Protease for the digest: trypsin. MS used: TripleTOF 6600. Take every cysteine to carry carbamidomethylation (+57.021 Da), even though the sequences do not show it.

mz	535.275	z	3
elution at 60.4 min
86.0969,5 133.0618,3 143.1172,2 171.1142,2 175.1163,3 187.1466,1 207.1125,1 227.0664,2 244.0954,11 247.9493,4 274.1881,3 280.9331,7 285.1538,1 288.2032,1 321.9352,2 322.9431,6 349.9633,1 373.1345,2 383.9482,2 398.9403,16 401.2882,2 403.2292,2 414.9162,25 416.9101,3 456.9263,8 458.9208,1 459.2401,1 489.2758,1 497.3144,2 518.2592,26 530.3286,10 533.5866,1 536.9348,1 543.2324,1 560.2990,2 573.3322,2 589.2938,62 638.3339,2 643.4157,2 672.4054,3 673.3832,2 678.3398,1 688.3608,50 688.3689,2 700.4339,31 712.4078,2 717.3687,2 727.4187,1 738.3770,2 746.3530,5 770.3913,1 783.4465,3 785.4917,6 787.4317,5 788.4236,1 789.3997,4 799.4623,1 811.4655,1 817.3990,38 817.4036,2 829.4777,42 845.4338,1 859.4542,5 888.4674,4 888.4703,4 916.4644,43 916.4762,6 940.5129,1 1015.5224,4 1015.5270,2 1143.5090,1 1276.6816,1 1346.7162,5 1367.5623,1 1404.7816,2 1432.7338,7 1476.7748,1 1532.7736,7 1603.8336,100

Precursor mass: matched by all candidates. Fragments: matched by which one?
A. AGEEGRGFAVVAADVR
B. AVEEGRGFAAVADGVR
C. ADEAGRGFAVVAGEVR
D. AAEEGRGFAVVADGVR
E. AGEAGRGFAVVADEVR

E (AGEAGRGFAVVADEVR).

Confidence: 0.99
Identified fragments:
ion	m/z
internal AV-CO	143.1172
internal AV	171.1142
y1	175.1163
y2	274.1881
y3	403.2292
y4	518.2592
y5	589.2938
y12^2	638.3339
y6	688.3608
y14^2	738.3770
b8	746.3530
y7-NH3	770.3913
y7	787.4317
a9	789.3997
b9	817.3990
a10	888.4674
b10	916.4644
b11	1015.5270
y13	1346.7162
y15	1532.7736